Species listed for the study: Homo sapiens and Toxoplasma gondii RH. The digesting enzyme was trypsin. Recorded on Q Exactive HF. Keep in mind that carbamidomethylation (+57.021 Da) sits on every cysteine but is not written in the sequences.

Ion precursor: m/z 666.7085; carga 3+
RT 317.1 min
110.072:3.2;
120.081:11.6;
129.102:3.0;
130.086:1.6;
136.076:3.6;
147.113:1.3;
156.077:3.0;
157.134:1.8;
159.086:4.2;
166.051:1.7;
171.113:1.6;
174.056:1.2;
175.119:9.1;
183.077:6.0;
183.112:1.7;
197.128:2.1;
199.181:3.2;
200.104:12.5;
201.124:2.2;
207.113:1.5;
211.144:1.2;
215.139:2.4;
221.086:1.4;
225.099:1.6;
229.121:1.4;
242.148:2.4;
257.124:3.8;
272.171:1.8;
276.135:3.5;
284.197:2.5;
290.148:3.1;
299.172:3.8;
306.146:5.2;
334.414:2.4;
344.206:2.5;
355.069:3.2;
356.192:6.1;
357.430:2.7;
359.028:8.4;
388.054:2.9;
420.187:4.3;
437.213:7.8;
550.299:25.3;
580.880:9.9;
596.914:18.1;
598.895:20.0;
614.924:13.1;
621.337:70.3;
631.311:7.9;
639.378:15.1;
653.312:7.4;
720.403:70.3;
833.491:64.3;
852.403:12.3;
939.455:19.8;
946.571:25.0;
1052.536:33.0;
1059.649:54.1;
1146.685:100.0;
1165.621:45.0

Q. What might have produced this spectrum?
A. AQVESLSHSLLLVALFDR, confident

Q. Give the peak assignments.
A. {"175.119": "y1", "290.148": "y2", "437.213": "y3", "550.299": "y4", "621.337": "y5", "720.403": "y6", "833.491": "y7", "946.571": "y8", "1059.649": "y9", "1146.685": "y10", "200.104": "b2", "299.172": "b3", "939.455": "b9", "1052.536": "b10", "1165.621": "b11", "420.187": "y3-NH3", "183.077": "b2-NH3", "171.113": "int. VA", "183.112": "int. SL-H2O", "201.124": "int. SL", "225.099": "int. SH", "284.197": "int. LVA", "110.072": "imm H", "120.081": "imm F"}

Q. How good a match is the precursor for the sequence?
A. The error is +4.5 ppm, given a calculated m/z of 666.7055.

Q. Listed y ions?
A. y1, y2, y3, y4, y5, y6, y7, y8, y9 and y10.